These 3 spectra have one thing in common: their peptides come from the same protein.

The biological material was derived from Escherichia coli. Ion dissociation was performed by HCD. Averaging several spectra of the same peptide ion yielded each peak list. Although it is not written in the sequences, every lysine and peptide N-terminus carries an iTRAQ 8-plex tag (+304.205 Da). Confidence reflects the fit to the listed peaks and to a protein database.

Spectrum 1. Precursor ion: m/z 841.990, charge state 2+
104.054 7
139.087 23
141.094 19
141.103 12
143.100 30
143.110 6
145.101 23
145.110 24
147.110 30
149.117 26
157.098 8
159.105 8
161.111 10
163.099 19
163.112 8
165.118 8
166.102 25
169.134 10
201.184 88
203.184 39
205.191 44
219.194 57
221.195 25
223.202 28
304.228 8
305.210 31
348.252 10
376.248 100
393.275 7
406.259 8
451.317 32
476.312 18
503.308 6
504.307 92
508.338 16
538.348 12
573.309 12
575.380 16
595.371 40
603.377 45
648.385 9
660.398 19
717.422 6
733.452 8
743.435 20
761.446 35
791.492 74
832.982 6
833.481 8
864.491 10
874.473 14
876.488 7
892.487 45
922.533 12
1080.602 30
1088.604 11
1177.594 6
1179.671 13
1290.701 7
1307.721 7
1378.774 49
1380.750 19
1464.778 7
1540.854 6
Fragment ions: y1 +K at 451.32, y2 +S at 538.35, y3 +G at 595.37, y5 +PV at 791.49, y6 +M at 922.53, y8 +GT at 1080.60, y9 +V at 1179.67, y10 +Q at 1307.72, b1 +A at 376.25, b2 +Q at 504.31, b3 +V at 603.38, b4 +G at 660.40, b5 +T at 761.45, b6 +M at 892.49, b8 +PV at 1088.60, y10-NH3 at 1290.70, b5-H2O at 743.44, b6-H2O at 874.47, a1 at 348.25, a2 at 476.31, a3 at 575.38, a5 at 733.45, a6 at 864.49, prec-H2O 2+ at 832.98, prec-NH3 2+ at 833.48, internal VG at 157.10, imm. M at 104.05, whole tag at 305.21
Interpretation: AQVGTMPVGSK (0.99)

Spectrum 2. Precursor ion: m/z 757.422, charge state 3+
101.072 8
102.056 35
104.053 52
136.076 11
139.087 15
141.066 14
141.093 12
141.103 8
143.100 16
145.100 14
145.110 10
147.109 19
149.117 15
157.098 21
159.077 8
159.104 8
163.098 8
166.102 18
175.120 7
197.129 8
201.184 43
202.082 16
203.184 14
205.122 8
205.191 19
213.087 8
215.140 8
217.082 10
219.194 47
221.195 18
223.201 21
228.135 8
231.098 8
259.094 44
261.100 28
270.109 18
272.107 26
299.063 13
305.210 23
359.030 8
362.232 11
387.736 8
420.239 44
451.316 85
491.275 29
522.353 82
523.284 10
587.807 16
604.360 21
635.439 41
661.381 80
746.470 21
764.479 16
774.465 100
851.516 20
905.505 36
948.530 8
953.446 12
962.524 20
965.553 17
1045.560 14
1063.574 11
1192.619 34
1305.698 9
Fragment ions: y1 +K at 451.32, y2 +A at 522.35, y3 +L at 635.44, y4 +E at 764.48, y5 +S at 851.52, y6 +N at 965.55, b1 +G at 362.23, b2 +E at 491.28, b3 +L at 604.36, b4 +G at 661.38, b5 +I at 774.47, b6 +M at 905.51, b7 +G at 962.52, b8 +T at 1063.57, b9 +E at 1192.62, b10 +L at 1305.70, y4-H2O at 746.47, y6-NH3 at 948.53, b8-H2O at 1045.56, internal GT-H2O at 141.07, internal GT at 159.08, internal NS at 202.08, internal TE-H2O at 213.09, internal SE at 217.08, internal LN at 228.14, internal TE at 231.10, imm. E at 102.06, imm. M at 104.05, whole tag at 305.21
Interpretation: GELGIMGTELNSELAK (0.99)

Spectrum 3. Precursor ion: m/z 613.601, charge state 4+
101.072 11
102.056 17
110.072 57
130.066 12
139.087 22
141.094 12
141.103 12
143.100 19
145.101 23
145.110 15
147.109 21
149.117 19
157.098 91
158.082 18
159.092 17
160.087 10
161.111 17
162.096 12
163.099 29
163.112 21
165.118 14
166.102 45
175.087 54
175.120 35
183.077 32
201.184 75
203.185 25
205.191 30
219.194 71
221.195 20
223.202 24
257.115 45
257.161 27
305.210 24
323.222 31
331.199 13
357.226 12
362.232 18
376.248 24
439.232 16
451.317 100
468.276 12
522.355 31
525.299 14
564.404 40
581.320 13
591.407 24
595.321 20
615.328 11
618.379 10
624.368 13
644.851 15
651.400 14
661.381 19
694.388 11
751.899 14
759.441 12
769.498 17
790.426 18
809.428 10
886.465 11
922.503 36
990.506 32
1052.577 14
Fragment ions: y1 +K at 451.32, y2 +I at 564.40, b1 +G at 362.23, b2 +Y at 525.30, b3 +V at 624.37, b7 at 1052.58, b8 2+ +H at 595.32, b9 2+ +V at 644.85, b10 2+ +V at 694.39, b11 2+ +D at 751.90, b14-NH3 2+ at 886.47, imm. H at 110.07, whole tag at 305.21
Interpretation: GYVVTNNHVVDNATVIK (0.99)

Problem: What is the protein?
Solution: Periplasmic serine endoprotease DegP (degP, P0C0V0).

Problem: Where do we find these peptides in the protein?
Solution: GYVVTNNHVVDNATVIK (124-140), GELGIMGTELNSELAK (289-304), AQVGTMPVGSK (352-362).

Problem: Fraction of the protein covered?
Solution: 9% of the protein: 44 of 474 residues.